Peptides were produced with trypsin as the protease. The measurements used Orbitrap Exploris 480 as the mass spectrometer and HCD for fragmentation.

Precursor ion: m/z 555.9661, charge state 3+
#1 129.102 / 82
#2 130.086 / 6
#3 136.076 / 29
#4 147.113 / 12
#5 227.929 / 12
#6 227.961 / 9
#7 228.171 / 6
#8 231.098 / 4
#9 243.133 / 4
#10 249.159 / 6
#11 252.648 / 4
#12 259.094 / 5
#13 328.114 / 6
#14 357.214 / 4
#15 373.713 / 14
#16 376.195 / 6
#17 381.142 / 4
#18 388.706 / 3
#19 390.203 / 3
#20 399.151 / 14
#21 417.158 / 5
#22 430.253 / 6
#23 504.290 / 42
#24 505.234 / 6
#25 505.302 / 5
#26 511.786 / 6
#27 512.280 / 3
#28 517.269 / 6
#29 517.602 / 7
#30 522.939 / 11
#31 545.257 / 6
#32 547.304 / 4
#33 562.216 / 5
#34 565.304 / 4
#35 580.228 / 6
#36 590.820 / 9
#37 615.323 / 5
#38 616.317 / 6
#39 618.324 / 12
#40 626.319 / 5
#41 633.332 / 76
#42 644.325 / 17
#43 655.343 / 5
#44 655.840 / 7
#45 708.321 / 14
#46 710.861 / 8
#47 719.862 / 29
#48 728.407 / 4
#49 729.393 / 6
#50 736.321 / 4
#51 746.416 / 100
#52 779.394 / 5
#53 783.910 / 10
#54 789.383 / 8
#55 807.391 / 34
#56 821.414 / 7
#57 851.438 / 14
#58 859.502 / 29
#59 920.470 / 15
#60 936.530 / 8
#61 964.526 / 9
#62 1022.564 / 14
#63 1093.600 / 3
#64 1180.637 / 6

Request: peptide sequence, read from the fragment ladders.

A precursor at m/z 555.9661 with charge 3+ means a neutral mass of 1664.876 Da.

The y ions, taken from the C-terminus, build up from water plus a proton (19.018):
y1 147.113: +128.095 = K
y(n) 504.290: +357.177 = a gap that this step does not resolve
y(n) 633.332: +129.042 = E
y(n) 746.416: +113.084 = L/I
y(n) 859.502: +113.086 = L/I
y(n) 1022.564: +163.062 = Y
y(n) 1093.600: +71.036 = A
y(n) 1180.637: +87.037 = S
Going from the last y ion to the whole peptide (MH+): 485.25 = a gap that this step does not resolve

b series read N-terminus first; origin at a proton (1.007):
b2 228.171: +227.164 = a gap that fits K + V (order open)
b3 357.214: +129.043 = E
b(n) 644.325: +287.111 = a gap that fits T + W (order open)
b(n) 807.391: +163.066 = Y
b(n) 920.470: +113.079 = L/I

Joining the ladders at b 357.214 and y 1180.637: 129.04 = E

From these steps alone: [gap 227.164]EESAYLLE[gap 357.177]K. Each L may be isoleucine.

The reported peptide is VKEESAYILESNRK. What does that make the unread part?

VK accounts for the 227.164 gap (calc. 227.163).
SNR accounts for the 357.177 gap (calc. 357.176).
The peptide's calculated mass is 1664.873 Da.

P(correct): 0.99
Peak identities: {"129.102": "y1-18", "130.086": "y1-17", "136.076": "imm. Y", "147.113": "y1", "228.171": "b2", "231.098": "EE-28 internal", "243.133": "LE internal", "252.648": "y4^2", "259.094": "EE internal", "357.214": "b3", "373.713": "y6^2", "430.253": "y7^2", "504.290": "y4", "511.786": "y8^2", "522.939": "y13^3", "547.304": "y9^2", "590.820": "y10^2", "615.323": "y5-18", "626.319": "b6-18", "633.332": "y5", "644.325": "b6", "655.343": "y11^2", "655.840": "y11^2 isotope", "710.861": "y12-18^2", "719.862": "y12^2", "728.407": "y6-18", "729.393": "y6-17", "746.416": "y6", "779.394": "a7", "783.910": "y13^2", "789.383": "b7-18", "807.391": "b7", "859.502": "y7", "920.470": "b8", "1022.564": "y8", "1093.600": "y9", "1180.637": "y10"}